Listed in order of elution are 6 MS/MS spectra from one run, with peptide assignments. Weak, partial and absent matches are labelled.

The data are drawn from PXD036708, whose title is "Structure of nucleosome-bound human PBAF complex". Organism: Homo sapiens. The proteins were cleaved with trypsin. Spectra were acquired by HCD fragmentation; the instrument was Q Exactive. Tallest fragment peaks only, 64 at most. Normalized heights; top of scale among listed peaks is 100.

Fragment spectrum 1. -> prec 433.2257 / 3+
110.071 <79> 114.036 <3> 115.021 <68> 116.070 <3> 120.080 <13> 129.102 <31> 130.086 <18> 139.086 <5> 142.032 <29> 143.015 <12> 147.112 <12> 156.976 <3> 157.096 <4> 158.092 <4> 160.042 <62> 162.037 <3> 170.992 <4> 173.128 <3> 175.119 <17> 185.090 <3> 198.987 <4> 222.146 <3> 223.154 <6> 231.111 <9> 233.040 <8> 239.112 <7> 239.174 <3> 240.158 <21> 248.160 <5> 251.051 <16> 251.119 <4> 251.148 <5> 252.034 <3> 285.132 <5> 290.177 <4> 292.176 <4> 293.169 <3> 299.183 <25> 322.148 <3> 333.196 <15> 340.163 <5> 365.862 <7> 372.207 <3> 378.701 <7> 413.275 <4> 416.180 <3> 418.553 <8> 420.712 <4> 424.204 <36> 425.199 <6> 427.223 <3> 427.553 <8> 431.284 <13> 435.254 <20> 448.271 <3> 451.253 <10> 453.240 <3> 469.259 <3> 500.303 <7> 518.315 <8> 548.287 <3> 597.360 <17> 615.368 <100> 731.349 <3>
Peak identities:
ion	m/z
immonium H	110.071
y2-NH3++	116.070
immonium F	120.080
y1-H2O+	129.102
y1-NH3+	130.086
y1+	147.112
b2-H2O+	185.090
y2+	248.160
b3-H2O+	322.148
b3+	340.163
y9+++	365.862
p-H2O+++	427.223
p-NH3+++	427.553
b4+	453.240
y9++	548.287
b6+	731.349
Top hit: TTHLMFHT(-h2o)VTK [30%]

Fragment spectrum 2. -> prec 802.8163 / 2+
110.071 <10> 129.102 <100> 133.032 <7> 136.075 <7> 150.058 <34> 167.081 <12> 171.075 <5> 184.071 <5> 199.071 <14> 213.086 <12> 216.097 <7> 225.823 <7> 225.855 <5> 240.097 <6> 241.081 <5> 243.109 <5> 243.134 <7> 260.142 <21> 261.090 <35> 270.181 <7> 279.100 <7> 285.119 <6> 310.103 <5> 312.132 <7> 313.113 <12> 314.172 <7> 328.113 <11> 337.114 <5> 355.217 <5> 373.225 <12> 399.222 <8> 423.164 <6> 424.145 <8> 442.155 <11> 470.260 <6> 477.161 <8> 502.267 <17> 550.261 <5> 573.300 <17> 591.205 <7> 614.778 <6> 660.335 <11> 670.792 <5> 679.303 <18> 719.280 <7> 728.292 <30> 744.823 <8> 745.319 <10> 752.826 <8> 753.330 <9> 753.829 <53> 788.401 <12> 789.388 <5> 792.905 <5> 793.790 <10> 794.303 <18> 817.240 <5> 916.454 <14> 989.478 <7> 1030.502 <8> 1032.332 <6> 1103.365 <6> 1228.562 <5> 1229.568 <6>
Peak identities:
ion	m/z
y1+	150.058
int(SQ)	216.097
int(QN)	243.109
int(LE)	243.134
b2+	260.142
y2-H2O+	261.090
y2+	279.100
int(LEA)	314.172
b3-H2O+	355.217
b3+	373.225
y4-H3PO4+	477.161
b4+	502.267
b10-H3PO4++	550.261
b5+	573.300
y5-H3PO4+	591.205
b11-H3PO4++	614.778
b6+	660.335
b12-H3PO4++	679.303
b12++	728.292
p-H3PO4++	753.829
b7+	788.401
p-NH3++	794.303
y6+	817.240
b8+	916.454
b9+	1030.502
y8+	1032.332
y9+	1103.365
b11-H3PO4+	1228.562
b11-H3PO4+ M+1	1229.568
Top hit: MKLEASQQNS(ph)EEM [99%]
PTMs: phosphorylation on S10; Share of listed intensity explained: 52%; Backbone bonds with an ion: 10 of 12; Order not shown by the fragments: M1-K2, S10-E11

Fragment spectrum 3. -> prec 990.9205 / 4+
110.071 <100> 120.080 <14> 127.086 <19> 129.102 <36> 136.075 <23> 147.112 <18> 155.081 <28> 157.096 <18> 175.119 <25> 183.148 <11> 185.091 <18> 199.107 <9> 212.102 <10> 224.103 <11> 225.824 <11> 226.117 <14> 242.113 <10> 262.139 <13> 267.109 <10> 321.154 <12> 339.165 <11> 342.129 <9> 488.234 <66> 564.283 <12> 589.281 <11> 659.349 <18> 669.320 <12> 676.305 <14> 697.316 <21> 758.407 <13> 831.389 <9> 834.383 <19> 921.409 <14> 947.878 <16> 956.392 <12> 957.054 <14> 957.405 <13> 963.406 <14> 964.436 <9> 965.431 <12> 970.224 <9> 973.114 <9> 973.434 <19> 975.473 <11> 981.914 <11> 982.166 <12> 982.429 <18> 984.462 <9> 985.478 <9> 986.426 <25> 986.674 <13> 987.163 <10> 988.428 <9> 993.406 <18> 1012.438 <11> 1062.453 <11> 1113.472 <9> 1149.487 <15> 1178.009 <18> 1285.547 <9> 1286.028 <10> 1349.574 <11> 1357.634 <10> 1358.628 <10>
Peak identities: no assignments
Top hit: no reliable match

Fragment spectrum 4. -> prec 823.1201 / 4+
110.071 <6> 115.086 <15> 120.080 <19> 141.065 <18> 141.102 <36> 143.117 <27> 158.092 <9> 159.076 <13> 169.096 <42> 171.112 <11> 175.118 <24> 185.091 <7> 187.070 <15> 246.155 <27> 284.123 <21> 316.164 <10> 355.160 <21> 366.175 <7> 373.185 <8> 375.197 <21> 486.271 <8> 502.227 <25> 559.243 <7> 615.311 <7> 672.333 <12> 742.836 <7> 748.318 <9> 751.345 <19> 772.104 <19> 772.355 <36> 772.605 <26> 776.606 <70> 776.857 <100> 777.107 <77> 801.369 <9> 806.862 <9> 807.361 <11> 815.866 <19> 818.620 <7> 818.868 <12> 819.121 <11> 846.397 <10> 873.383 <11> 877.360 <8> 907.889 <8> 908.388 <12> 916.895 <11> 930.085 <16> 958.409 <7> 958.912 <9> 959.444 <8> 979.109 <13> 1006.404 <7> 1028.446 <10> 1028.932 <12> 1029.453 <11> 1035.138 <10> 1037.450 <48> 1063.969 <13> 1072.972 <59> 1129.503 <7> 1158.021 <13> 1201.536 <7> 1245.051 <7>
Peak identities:
ion	m/z
immonium F	120.080
int(PA-CO)	141.102
int(GL-CO)	143.117
y1-NH3+	158.092
a2+	159.076
int(PA)	169.096
int(GL)	171.112
y1+	175.118
int(TT(-h2o))	185.091
b2+	187.070
y2+	246.155
b3+	284.123
int(PAF)	316.164
b4+	355.160
int(PAFG)	373.185
y3+	375.197
int(PAFGL)	486.271
b5+	502.227
b6+	559.243
int(PAFGLE)	615.311
b7+	672.333
y13-NH3++	742.836
y7+	748.318
y13++	751.345
y22+++	772.355
y30++++	776.606
y30++++ M+1	776.857
y30++++ M+2	777.107
b8+	801.369
y14-H2O++	806.862
y14-H2O++ M+1	807.361
y14++	815.866
p-H2O++++	818.620
p-NH3++++	818.868
p-NH3++++ M+1	819.121
y15++	873.383
y8+	877.360
y16-H2O++	907.889
y16-NH3++	908.388
y16++	916.895
y27+++	930.085
y17++	958.409
y17++ M+1	958.912
y28+++	979.109
y9+	1006.404
y19-H2O++	1028.446
y19-NH3++	1028.932
y30+++	1035.138
y19++	1037.450
y20-H2O++	1063.969
y20++	1072.972
y21++	1129.503
y22++	1158.021
y23++	1201.536
y24++	1245.051
Top hit: ADPAFGLESSGIAGTT(-h2o)SDEPERIEESGNDEAR [40%]; or ADPAFGLESSGIAGTTS(-h2o)DEPERIEESGNDEAR [35%]; or ADPAFGLESSGIAGT(-h2o)TSDEPERIEESGNDEAR [5%]

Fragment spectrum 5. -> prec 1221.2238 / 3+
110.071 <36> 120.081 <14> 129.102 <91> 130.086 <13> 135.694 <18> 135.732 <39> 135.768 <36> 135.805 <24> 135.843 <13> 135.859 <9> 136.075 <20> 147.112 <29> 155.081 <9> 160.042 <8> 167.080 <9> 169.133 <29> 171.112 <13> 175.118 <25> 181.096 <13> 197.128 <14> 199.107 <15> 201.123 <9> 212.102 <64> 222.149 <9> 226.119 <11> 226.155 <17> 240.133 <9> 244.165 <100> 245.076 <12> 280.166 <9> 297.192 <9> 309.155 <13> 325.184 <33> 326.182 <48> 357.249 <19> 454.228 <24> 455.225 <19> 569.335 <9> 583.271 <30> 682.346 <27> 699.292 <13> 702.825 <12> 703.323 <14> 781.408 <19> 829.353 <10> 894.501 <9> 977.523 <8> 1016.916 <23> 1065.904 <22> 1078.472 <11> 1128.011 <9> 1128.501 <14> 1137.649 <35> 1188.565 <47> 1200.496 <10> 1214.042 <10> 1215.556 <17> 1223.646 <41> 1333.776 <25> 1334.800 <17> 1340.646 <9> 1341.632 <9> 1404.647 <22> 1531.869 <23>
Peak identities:
ion	m/z
y1-H2O+	129.102
y1-NH3+	130.086
y1+	147.112
y2-H2O+	226.155
y2+	244.165
int(PNI)	325.184
b3-H3PO4+	326.182
y3+	357.249
int(PNIE)	454.228
b4-H3PO4+	455.225
int(PNIEE)	583.271
b6-H3PO4+	699.292
b17-H3PO4++	1016.916
b17++	1065.904
y10+	1137.649
p-H3PO4+++	1188.565
p-NH3+++	1215.556
y12+	1333.776
y14+	1531.869
Top hit: S(ph)QKEEDEQEDLTKDMEDPTPVPNIEEVVLPK [90%]
PTMs: phosphorylation on S1; Share of listed intensity explained: 46%; Backbone bonds with an ion: 6 of 30; Order not shown by the fragments: S1-D17, P18-T19, P20-V21, P22-V28

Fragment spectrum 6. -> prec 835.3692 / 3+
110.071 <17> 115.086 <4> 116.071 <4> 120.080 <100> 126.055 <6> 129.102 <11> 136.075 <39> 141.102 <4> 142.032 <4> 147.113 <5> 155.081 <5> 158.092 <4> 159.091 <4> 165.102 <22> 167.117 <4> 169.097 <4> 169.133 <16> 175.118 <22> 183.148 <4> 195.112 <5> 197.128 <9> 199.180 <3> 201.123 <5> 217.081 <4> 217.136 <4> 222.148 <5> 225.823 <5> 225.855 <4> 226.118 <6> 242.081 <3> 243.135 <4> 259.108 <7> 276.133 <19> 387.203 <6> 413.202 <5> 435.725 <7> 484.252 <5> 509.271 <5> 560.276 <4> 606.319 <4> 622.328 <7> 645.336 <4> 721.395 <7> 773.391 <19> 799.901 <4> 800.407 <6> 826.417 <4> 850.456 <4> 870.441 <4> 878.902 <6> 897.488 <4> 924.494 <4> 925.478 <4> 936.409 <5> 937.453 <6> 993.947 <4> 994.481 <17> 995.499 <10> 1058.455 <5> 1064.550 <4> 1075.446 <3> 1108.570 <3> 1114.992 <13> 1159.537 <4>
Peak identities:
ion	m/z
immonium F	120.080
immonium Y	136.075
y1-NH3+	158.092
y1+	175.118
int(SE)	217.081
int(LE)	243.135
b2-NH3+	259.108
b2+	276.133
y5+	622.328
y6+	721.395
y7+	850.456
y15++	878.902
y16++	936.409
y9+	994.481
y18++	1058.455
y19++	1114.992
Top hit: FQLEDDGEFYMIGSEVGNYLR and a sodium ion in place of a proton (+21.982 Da), position not fixed by the fragments [90%]